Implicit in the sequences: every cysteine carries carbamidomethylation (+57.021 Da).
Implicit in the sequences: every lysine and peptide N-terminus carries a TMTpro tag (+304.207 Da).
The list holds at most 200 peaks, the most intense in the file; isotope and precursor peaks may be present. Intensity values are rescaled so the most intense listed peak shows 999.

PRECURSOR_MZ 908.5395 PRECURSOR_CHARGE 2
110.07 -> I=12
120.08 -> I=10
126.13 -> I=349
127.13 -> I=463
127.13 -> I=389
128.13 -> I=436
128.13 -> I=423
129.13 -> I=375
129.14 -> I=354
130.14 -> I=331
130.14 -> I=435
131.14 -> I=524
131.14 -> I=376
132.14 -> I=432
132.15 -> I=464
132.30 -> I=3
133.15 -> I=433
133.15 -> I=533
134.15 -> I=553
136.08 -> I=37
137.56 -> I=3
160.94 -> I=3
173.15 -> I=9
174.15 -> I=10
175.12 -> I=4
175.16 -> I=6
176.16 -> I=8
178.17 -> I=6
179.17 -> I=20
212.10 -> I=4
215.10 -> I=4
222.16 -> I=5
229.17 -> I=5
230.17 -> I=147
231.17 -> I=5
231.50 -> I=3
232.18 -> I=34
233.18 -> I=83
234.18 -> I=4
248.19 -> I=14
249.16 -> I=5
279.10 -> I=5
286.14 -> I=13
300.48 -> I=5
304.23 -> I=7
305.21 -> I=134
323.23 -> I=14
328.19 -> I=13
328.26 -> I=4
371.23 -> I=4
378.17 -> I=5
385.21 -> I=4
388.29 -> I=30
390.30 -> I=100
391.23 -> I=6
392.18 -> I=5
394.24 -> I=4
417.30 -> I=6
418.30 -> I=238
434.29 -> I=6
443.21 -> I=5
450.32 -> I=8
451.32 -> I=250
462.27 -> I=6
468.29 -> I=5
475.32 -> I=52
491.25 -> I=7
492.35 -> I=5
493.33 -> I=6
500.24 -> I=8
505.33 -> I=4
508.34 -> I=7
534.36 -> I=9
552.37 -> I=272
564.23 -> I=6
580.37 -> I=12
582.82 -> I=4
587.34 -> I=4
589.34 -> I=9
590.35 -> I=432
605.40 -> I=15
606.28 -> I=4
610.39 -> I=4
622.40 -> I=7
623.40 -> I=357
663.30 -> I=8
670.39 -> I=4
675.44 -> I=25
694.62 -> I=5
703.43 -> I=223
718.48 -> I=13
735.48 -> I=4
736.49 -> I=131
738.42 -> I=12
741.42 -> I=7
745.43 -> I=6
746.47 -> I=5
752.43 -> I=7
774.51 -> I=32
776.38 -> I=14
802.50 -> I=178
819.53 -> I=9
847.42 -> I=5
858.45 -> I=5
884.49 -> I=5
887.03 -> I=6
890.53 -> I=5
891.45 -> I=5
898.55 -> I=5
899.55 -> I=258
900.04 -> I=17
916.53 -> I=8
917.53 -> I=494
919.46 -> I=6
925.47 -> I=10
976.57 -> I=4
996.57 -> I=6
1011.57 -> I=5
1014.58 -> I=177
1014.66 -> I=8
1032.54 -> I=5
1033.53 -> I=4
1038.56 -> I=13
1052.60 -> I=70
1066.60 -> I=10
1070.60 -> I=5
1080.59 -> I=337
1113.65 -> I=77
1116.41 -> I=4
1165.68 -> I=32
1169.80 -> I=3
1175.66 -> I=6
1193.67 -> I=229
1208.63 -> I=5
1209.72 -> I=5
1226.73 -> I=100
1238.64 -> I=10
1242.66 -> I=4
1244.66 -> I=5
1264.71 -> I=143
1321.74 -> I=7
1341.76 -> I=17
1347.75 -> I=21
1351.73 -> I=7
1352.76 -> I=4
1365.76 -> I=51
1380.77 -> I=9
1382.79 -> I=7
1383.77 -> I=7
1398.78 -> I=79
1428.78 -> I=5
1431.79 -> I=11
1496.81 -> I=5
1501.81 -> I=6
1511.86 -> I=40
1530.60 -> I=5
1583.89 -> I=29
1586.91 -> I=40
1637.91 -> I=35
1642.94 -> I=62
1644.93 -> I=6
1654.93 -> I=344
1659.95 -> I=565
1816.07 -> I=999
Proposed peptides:
1. LGDLVDYIATK (firm)
Precursor mass error: +0.3 ppm; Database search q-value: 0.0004; Source protein: Glutamine--tRNA ligase (QARS, A0A9F2WF58); Protein positions: 78-88; Species: Python bivittatus; Neutral mass: 1815.064 Da; Residues whose order the peaks leave open: none
Marked peaks: y1 451.32, y2 552.37, y3 623.40, y4 736.49, y5 899.55, y6 1014.58, y7 1113.65, y8 1226.73, y9 1341.76, y10 1398.78, b1 418.30, b2 475.32, b3 590.35, b4 703.43, b5 802.50, b6 917.53, b7 1080.59, b8 1193.67, b9 1264.71, b10 1365.76, y1-NH3 434.29, y2-H2O 534.36, y3-H2O 605.40, y4-H2O 718.48, y6-H2O 996.57, y10-H2O 1380.77, b8-H2O 1175.66, b10-H2O 1347.75, a1 390.30, a4 675.44, a5 774.51, a7 1052.60, a8 1165.68, precursor 1816.07, int(VD) 215.10, int(DY) 279.10, int(GDL) 286.14, int(DLV) 328.19, int(VDY) 378.17, int(GDLV) 385.21, int(DYI) 392.18, int(DLVD) 443.21, int(LVDY) 491.25, imm Y 136.08, intact tag 305.21, reporter 126.13, reporter 127.13, reporter 127.13, reporter 128.13, reporter 128.13, reporter 129.13, reporter 129.14, reporter 130.14, reporter 130.14, reporter 131.14, reporter 131.14, reporter 132.14, reporter 132.15, reporter 133.15, reporter 133.15, reporter 134.15

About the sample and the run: The sample was prepared from Python bivittatus. Experimental condition: material: heart ventricle tissue; mixed: pooled feeding timepoints (TMT multiplex). The digesting enzyme was trypsin. Spectrometer: Q Exactive HF-X. Fragment m/z values are singly charged equivalents where a charge could be assigned, and as recorded otherwise.